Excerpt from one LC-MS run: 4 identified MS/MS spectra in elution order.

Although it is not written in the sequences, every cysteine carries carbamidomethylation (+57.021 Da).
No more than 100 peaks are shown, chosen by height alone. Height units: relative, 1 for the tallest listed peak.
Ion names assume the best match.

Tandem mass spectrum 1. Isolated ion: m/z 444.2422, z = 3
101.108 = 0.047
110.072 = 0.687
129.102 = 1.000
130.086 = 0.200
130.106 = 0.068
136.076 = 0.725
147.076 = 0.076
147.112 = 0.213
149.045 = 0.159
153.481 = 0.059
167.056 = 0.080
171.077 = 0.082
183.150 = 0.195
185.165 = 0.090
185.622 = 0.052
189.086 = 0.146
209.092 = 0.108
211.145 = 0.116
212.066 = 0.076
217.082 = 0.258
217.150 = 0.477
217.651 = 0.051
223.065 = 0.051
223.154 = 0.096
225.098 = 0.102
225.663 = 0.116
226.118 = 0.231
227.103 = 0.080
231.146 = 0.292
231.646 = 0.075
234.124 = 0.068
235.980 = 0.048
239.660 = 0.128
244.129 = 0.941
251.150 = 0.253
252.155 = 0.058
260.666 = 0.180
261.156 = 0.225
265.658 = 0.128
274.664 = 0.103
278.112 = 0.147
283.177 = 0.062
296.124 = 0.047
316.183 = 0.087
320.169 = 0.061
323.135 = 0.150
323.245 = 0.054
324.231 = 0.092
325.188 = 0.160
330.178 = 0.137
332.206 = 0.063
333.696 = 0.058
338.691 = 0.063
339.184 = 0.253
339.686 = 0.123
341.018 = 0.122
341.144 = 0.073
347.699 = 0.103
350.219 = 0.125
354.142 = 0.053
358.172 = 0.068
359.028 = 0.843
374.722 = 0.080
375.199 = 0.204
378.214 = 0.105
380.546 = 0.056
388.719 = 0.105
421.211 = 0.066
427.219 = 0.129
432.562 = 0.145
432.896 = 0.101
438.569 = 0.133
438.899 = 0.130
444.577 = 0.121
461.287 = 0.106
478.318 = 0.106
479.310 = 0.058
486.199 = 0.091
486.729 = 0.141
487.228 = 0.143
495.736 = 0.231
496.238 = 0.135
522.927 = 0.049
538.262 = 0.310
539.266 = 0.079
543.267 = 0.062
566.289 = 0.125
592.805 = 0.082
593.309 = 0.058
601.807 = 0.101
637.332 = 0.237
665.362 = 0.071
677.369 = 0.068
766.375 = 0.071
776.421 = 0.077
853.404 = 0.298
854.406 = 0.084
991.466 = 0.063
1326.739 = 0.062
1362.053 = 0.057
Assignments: y1+ +K (147.11) | y2+ +N (261.16) | y3+ +N (375.20) | y4+ +Y (538.26) | y5+ +V (637.33) | y6+ +E (766.38) | y7+ +S (853.40) | y8++ +H (495.74) | y10++ +VL (601.81) | b4+ (478.32) | b4++ (239.66) | b5++ +S (283.18) | b6++ +E (347.70) | b10++ (592.81) | y1-H2O+ (129.10) | y1-NH3+ (130.09) | y2-NH3+ (244.13) | y3-NH3+ (358.17) | y8-H2O++ (486.73) | y8-NH3++ (487.23) | y9-H2O++ (543.27) | b2-NH3+ (211.15) | b3-H2O+ (323.25) | b3-NH3+ (324.23) | b4-NH3+ (461.29) | b4-NH3++ (231.15) | b5-NH3++ (274.66) | b6-NH3+ (677.37) | b6-H2O++ (338.69) | b6-NH3++ (339.18) | b7-NH3+ (776.42) | b7-NH3++ (388.72) | a1+ (101.11) | prec-NH3+++ (438.57) | internal SE-CO (189.09) | internal SE (217.08) | internal LH-CO (223.15) | internal HS (225.10) | internal LH (251.15) | internal YN (278.11) | internal VLH (350.22) | internal HSE (354.14) | imm. H (110.07) | imm. Y (136.08) | y1-H2O+ isotope (130.11) | b4-NH3++ isotope (231.65) | internal LH isotope (252.16) | b6-NH3++ isotope (339.69) | prec-NH3+++ isotope (438.90) | y8++ isotope (496.24) | y4+ isotope (539.27) | b10++ isotope (593.31) | y7+ isotope (854.41)
Peptide call: KVLHSEVYNNK - 0.99
Matched intensity: 64%
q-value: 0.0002

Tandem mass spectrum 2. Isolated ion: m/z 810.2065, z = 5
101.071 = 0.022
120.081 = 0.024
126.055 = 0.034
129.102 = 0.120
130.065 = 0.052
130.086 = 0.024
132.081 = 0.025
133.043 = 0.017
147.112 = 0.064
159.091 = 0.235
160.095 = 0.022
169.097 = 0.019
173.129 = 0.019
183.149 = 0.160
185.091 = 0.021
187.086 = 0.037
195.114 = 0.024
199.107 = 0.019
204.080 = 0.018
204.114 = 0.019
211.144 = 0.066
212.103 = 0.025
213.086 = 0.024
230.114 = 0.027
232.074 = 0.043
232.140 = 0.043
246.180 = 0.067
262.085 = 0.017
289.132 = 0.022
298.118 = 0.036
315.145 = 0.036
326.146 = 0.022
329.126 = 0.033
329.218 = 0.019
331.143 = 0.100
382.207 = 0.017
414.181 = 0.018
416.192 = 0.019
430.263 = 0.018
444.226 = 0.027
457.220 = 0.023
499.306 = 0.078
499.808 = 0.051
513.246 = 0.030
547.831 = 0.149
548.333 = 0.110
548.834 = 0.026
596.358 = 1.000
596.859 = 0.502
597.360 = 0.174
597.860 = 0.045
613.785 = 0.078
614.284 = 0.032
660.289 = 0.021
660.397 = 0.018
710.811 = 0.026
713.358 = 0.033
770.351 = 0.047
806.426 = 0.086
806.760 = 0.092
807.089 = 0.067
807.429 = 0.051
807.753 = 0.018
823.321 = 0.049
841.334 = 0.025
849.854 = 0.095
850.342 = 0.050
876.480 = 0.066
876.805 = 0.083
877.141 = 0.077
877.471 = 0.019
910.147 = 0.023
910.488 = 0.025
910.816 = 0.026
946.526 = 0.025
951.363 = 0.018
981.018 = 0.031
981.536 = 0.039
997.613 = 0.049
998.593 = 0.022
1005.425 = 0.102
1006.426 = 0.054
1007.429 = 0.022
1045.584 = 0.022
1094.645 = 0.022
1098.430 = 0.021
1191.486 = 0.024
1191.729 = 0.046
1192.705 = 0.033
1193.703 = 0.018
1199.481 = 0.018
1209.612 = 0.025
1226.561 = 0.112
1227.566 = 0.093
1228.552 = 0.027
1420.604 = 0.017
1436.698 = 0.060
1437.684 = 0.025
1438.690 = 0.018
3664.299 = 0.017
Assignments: y1+ +K (147.11) | y2+ +V (246.18) | y9+ (997.61) | y9++ (499.31) | y10+ +P (1094.65) | y10++ (547.83) | y11+ +P (1191.73) | y11++ (596.36) | y18++ (981.02) | y22+++ (806.43) | y24+++ +PL (876.48) | y25+++ +T (910.15) | b3+ +KTV (329.22) | b4+ +T (430.26) | b9+ (1005.43) | b10+ +W (1191.49) | b11++ +Q (660.29) | b12+ +T (1420.60) | b12++ (710.81) | y1-H2O+ (129.10) | y1-NH3+ (130.09) | internal PA (169.10) | internal PL-CO (183.15) | internal DP-CO (185.09) | internal PP (195.11) | internal TP (199.11) | internal AC-CO (204.08) | internal PL (211.14) | internal QT-H2O (212.10) | internal DP (213.09) | internal QT (230.11) | internal AC (232.07) | internal TC (262.09) | internal CK (289.13) | internal WQ (315.15) | internal PAC (329.13) | internal PQGV (382.21) | internal WQT (416.19) | internal PACK (457.22) | internal WQTP (513.25) | imm. Q (101.07) | imm. C(cam) (133.04) | imm. W (159.09) | imm. W isotope (160.10) | y9++ isotope (499.81) | y10++ isotope (548.33) | y10++ 2nd isotope (548.83) | y11++ isotope (596.86) | y11++ 2nd isotope (597.36) | y11++ 3rd isotope (597.86) | y22+++ isotope (806.76) | y22+++ 2nd isotope (807.09) | y22+++ 3rd isotope (807.43) | y25+++ isotope (910.49) | y25+++ 2nd isotope (910.82) | b9+ isotope (1006.43) | b9+ 2nd isotope (1007.43)
Peptide call: KTVTCNDGEWQTPLPACKPQGVICDPPPKVENAIVK - 0.90
Matched intensity: 72%
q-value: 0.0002

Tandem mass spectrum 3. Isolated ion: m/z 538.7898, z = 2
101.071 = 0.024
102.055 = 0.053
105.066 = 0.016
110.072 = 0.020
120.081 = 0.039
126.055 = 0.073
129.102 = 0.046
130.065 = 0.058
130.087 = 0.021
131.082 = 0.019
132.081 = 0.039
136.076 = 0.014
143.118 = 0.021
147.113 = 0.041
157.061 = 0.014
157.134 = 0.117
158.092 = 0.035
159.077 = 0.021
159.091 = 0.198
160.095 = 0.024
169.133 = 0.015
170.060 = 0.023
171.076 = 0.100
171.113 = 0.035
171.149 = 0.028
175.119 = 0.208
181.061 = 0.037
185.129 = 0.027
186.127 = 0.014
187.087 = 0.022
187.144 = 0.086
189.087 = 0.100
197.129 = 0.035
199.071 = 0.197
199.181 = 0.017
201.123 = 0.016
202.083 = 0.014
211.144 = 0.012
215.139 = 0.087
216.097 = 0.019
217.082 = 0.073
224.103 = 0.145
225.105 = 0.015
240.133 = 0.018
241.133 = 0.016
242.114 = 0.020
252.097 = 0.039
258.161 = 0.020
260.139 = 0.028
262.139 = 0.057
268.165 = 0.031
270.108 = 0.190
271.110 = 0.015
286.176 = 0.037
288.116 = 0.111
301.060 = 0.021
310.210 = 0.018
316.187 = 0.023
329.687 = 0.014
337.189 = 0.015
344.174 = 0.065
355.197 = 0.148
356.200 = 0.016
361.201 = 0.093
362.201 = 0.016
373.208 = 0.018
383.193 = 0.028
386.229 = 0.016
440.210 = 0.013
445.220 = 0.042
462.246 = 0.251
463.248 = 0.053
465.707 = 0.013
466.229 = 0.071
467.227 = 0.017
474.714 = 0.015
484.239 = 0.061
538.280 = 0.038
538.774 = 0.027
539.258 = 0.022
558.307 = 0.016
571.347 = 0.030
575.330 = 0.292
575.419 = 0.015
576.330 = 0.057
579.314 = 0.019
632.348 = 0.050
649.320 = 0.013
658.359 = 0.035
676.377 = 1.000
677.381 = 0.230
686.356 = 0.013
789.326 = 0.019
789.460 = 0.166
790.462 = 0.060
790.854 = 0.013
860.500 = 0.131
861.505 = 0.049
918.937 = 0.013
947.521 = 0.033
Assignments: y1+ +R (175.12) | y2+ +W (361.20) | y3+ +T (462.25) | y4+ +L (575.33) | y5+ +T (676.38) | y6+ +I (789.46) | y7+ +A (860.50) | y8+ +S (947.52) | b2+ +ES (217.08) | b3+ +A (288.12) | y1-NH3+ (158.09) | y2-NH3+ (344.17) | y3-NH3+ (445.22) | y4-NH3+ (558.31) | y5-H2O++ (329.69) | y6-H2O++ (386.23) | b2-H2O+ (199.07) | b3-H2O+ (270.11) | b4-H2O+ (383.19) | b5-H2O+ (484.24) | a1+ (102.06) | a2+ (189.09) | internal SA-CO (131.08) | internal AI-CO (157.13) | internal SA (159.08) | internal AI (185.13) | internal IT-CO (187.14) | internal IT-H2O (197.13) | internal IT (215.14) | internal AIT-H2O (268.17) | internal AIT (286.18) | internal TLT (316.19) | internal SAIT (373.21) | imm. W (159.09) | imm. W isotope (160.10) | b3-H2O+ isotope (271.11) | y2+ isotope (362.20) | y3+ isotope (463.25) | y4+ isotope (576.33) | y5+ isotope (677.38) | y6+ isotope (790.46) | y7+ isotope (861.51)
Peptide call: ESAITLTWR - 0.99
Matched intensity: 71%
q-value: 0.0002

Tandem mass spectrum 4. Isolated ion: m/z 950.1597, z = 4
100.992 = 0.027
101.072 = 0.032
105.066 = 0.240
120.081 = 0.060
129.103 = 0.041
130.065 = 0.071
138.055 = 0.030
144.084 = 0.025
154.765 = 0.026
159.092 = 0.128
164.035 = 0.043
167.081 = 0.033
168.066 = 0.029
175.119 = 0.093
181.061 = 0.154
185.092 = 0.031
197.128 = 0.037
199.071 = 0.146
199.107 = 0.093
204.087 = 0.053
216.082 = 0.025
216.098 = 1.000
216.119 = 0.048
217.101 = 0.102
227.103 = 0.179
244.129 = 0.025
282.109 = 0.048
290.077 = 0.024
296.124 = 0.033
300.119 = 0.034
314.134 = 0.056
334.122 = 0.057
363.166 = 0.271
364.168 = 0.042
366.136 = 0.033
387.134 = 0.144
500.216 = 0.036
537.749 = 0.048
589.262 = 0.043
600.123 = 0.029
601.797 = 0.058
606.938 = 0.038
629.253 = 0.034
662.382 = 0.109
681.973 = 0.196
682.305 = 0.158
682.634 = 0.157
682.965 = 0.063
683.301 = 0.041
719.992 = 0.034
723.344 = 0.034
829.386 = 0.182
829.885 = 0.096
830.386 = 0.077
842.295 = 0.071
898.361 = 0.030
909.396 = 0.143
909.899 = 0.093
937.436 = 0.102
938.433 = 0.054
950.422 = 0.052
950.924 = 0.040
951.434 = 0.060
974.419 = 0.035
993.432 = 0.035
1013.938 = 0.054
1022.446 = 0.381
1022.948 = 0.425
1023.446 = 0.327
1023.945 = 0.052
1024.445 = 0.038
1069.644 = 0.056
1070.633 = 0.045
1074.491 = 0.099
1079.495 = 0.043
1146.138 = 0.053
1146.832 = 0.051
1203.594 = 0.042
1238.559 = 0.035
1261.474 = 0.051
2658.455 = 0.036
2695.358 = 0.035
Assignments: y1+ +R (175.12) | y6+ (662.38) | y8+ +CD (937.44) | y9+ +H (1074.49) | y9++ (537.75) | y10++ +K (601.80) | y12++ +QD (723.34) | y14++ +PD (829.39) | y15++ +C (909.40) | y17++ +PE (1022.45) | y17+++ (681.97) | b2+ +SQ (216.10) | b3+ +F (363.17) | b5+ +PE (589.26) | y17-NH3++ (1013.94) | b2-NH3+ (199.07) | internal PE-CO (199.11) | internal PE (227.10) | internal DK (244.13) | internal PES-H2O (296.12) | internal PES (314.13) | internal WM[Oxidation] (334.12) | internal PEC (387.13) | internal PESW (500.22) | imm. Q (101.07) | imm. F (120.08) | imm. W (159.09) | b2+ isotope (217.10) | b3+ isotope (364.17) | y17+++ isotope (682.31) | y17+++ 2nd isotope (682.63) | y17+++ 3rd isotope (682.97) | y14++ isotope (829.89) | y14++ 2nd isotope (830.39) | y15++ isotope (909.90) | y8+ isotope (938.43) | y17++ isotope (1022.95) | y17++ 2nd isotope (1023.45) | y17++ 3rd isotope (1023.95)
Peptide call: SQFPESWM[Oxidation]WEDTTLPECPDQDKHCDSTSVIR - 0.90
Matched intensity: 73%
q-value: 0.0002

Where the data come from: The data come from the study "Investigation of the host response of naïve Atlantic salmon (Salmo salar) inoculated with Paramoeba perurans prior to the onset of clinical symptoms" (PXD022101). Sampled organism(s): Salmo salar. Sample details: material: blood serum. Protein digestion was performed with trypsin. Mass spectrometer: Q Exactive. Fragmentation method: HCD.